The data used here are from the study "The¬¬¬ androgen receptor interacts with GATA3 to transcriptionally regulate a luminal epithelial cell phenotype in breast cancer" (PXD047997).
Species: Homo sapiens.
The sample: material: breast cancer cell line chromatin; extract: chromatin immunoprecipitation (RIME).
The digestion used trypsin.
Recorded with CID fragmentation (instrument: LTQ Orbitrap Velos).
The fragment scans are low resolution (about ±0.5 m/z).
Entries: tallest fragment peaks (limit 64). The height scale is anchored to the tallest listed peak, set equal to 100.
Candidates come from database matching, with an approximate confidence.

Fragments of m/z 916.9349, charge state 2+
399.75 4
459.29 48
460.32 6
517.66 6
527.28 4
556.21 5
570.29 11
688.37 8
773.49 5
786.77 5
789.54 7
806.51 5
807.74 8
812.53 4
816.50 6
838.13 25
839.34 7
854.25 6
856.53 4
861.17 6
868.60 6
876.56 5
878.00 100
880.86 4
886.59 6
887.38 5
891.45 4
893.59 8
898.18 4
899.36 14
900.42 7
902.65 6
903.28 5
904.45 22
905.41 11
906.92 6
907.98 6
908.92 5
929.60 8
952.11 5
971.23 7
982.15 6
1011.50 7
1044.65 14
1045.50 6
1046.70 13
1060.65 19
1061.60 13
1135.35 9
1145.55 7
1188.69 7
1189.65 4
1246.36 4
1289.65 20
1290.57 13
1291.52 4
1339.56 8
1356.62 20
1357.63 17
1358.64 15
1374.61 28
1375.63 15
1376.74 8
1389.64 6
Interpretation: ADGNSVTQGVDTTQPSKQ
Conf.: 0.90
Lower-ranked matches: nothing close
Modifications: none; Molecular formula: C73H121N23O32; Theoretical neutral mass: 1831.8548 Da; Error: +0.2 ppm; Share of listed intensity explained: 43%; Bond coverage: 7 of 17; Measured neutral mass: 1831.855 Da; Cleavage: one end was not made by the enzyme; Stretches of unproven order: A1-V6, G9-V10, T13-Q14, P15-Q18
Peaks accounted for: 459.29 is y4, 688.37 is y6, 789.54 is y7, 904.45 is y8, 1060.65 is y10, 1188.69 is y11, 1289.65 is y12, 773.49 is b8, 929.60 is b10, 1044.65 is b11, 1145.55 is b12, 1374.61 is b14, 570.29 is y5-NH3, 527.28 is b6-NH3, 1356.62 is b14-H2O, 460.32 is y4 isotope, 905.41 is y8 isotope, 1045.50 is b11 isotope, 1061.60 is y10 isotope, 1189.65 is y11 isotope, 1290.57 is y12 isotope, 1375.63 is b14 isotope